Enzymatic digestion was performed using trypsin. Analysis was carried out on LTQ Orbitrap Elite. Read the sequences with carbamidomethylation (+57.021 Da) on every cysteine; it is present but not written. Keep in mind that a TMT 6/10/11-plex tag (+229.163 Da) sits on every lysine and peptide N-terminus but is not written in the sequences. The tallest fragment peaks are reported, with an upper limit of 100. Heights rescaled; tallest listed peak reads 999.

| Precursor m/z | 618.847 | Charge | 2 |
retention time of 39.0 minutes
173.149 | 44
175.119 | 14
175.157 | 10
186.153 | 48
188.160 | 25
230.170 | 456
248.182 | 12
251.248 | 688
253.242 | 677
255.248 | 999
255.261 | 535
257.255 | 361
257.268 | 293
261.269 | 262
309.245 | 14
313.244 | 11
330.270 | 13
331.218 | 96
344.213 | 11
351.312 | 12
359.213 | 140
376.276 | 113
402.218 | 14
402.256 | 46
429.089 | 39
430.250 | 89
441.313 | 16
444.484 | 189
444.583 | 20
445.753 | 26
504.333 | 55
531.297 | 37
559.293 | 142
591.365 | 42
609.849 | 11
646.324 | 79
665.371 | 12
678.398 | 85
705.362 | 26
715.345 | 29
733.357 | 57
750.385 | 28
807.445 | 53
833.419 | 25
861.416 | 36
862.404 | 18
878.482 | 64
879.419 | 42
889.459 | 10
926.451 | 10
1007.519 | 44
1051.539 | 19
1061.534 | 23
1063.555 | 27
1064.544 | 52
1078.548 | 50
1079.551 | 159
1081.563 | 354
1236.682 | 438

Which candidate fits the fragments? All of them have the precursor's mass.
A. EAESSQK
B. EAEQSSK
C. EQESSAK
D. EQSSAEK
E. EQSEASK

A

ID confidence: secure
Fragment assignments: 230.170 is whole tag, 331.218 is a1, 359.213 is b1, 376.276 is y1, 402.256 is a2, 430.250 is b2, 504.333 is y2, 531.297 is a3, 559.293 is b3, 591.365 is y3, 646.324 is b4, 678.398 is y4, 705.362 is a5, 715.345 is b5-H2O, 733.357 is b5, 807.445 is y5, 833.419 is a6, 861.416 is b6, 878.482 is y6, 1236.682 is prec